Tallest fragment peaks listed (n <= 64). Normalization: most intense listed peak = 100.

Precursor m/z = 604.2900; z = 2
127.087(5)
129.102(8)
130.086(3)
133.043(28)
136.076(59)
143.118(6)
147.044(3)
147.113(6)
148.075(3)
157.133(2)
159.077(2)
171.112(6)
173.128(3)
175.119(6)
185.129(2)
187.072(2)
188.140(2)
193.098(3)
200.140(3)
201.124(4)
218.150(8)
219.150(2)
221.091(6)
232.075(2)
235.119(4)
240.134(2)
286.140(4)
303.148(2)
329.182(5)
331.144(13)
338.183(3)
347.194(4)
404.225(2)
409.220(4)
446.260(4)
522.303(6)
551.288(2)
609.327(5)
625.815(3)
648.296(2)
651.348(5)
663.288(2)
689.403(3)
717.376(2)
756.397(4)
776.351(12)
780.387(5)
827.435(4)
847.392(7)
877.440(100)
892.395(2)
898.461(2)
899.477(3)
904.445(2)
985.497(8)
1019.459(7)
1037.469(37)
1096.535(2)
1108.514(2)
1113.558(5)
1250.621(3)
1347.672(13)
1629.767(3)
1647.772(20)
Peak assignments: {"175.12": "y1", "338.18": "y2", "409.22": "y3", "522.30": "y4", "651.35": "y5", "780.39": "y6", "877.44": "y7", "1037.47": "y8", "1108.51": "y9", "171.11": "b2", "331.14": "b3", "1019.46": "y8-H2O", "143.12": "a2", "303.15": "a3", "157.13": "internal IA-CO", "185.13": "internal IA", "232.08": "internal AC[Carbamidomethyl]", "133.04": "immonium C(cam)", "136.08": "immonium Y"}
Possible identities:
* VAC[Carbamidomethyl]PEEIAYR 99%
Mods: carbamidomethylation on C3; Theoretical neutral mass: 1206.5703 Da; Neutral mass: 1206.565 Da

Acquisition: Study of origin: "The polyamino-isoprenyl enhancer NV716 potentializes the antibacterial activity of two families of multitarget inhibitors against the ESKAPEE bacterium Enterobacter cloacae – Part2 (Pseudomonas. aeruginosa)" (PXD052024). The origin of the sample is Pseudomonas aeruginosa BWHPSA046. Sample conditions: strain: PAO1; material: total cell lysate; extract: streptavidin enrichment of desthiobiotin-clicked proteins. Enzyme: trypsin. MS instrument: Q Exactive Plus. The peak lists were processed by MaxQuant, which moves fragments of known charge to their 1+ m/z.